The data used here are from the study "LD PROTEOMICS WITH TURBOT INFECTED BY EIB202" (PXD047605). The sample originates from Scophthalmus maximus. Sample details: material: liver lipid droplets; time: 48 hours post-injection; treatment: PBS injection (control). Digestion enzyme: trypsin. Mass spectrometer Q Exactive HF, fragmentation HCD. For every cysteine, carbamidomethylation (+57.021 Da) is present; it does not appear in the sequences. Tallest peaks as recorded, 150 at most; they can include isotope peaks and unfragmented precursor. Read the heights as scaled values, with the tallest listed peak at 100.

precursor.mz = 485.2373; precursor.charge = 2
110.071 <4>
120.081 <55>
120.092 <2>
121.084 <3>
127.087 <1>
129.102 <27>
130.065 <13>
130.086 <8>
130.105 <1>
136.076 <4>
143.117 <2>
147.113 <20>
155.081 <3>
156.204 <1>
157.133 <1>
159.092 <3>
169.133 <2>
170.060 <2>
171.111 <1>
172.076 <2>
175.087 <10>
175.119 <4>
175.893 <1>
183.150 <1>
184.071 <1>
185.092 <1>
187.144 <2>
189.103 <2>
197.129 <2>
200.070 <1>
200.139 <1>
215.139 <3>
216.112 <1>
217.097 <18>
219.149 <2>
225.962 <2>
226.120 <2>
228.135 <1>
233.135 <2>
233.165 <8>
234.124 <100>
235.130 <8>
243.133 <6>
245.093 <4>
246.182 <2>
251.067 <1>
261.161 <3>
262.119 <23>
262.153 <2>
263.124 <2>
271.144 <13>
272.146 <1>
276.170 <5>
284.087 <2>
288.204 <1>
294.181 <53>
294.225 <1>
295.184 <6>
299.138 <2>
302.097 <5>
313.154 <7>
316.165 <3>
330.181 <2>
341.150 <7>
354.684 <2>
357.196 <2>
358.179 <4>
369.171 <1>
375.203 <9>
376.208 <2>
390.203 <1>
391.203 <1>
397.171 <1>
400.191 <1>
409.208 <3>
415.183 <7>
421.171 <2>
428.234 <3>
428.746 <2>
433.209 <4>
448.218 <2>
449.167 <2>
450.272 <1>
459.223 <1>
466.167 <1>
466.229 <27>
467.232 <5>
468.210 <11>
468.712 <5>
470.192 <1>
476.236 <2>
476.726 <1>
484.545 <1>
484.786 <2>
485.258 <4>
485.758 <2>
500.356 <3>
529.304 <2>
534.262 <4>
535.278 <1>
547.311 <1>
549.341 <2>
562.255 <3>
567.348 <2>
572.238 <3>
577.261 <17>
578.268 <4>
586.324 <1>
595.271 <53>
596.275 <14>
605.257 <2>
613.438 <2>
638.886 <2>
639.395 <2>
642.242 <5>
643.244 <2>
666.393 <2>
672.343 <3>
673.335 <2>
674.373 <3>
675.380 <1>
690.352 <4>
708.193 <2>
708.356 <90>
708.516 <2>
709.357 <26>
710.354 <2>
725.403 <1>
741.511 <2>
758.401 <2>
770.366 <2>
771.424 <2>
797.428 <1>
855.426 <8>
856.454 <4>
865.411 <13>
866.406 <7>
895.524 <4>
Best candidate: NFLEGDFK (near certain)
PTMs: none
Chemical formula: C45H64N10O14
Monoisotopic mass: 968.4603 Da
Error: -0.3 ppm
Matched intensity: 68%
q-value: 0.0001
Order not shown by the fragments: none
Matched peaks:
a2: 234.124
y6: 708.356
imm(F): 120.081
y2: 294.181
y5: 595.271
y4: 466.229
y1-H2O: 129.102
y6 iso1: 709.357
b2: 262.119
y1: 147.113
y5-H2O: 577.261
y5 iso1: 596.275
b3: 375.203
internal FL-CO: 233.165
y7: 855.426
y1-NH3: 130.086
internal LEGD: 415.183
y2 iso1: 295.184
internal LE: 243.133
internal EGD: 302.097
y4 iso1: 467.232
y2-H2O: 276.170
y5-H2O iso1: 578.268
b3-NH3: 358.179
b2-NH3: 245.093
y6-H2O: 690.352
y3: 409.208
internal FL: 261.161
internal LE-CO: 215.139
imm(F) iso1: 121.084
y6++: 354.684
internal EGDF: 449.167
internal EGD-H2O: 284.087
b3 iso1: 376.208
b3-H2O: 357.196
p-H2O++: 476.236
y4-H2O: 448.218
b2 iso1: 263.124
internal FLE: 390.203
p-NH3++: 476.726
y1-H2O iso1: 130.105